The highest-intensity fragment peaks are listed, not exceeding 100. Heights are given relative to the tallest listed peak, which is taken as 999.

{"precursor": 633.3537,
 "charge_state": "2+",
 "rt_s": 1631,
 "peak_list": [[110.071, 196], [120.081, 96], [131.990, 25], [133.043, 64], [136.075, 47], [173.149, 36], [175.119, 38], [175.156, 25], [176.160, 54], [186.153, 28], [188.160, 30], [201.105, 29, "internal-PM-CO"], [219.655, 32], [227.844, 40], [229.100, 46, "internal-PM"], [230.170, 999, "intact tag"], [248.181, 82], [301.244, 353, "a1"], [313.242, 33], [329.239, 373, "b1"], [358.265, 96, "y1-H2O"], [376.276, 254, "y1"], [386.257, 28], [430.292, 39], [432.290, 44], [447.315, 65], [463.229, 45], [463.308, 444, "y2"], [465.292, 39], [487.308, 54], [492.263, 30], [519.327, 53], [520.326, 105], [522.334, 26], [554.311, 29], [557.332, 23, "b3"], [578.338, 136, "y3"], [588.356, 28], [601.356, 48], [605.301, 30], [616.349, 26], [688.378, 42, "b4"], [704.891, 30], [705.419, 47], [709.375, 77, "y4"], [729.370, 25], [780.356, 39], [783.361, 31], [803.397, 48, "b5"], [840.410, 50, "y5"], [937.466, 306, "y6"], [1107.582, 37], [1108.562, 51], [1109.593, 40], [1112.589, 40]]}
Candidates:
1. (+229.16)-VPMMN(+0.98)SK(+229.16) [0.99]
Modifications: a TMT 6/10/11-plex tag on the N-terminus, deamidation on N5 and a TMT 6/10/11-plex tag on K7; Monoisotopic mass: 1264.6925 Da; Mass error: +0.3 ppm; Share of listed intensity explained: 64%; Bonds covered: 6 of 6; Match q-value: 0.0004; From protein: Plasma protease C1 inhibitor (SERPING1, P05155); Position in protein: 322-328; Protein's organism: Homo sapiens; Observed mass: 1264.693 Da

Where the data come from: Origin (species): Homo sapiens. Sample conditions: material: vitreous humor. Proteins were subjected to digestion with trypsin. The instrument in this experiment was Orbitrap Exploris 480; ions were fragmented by HCD.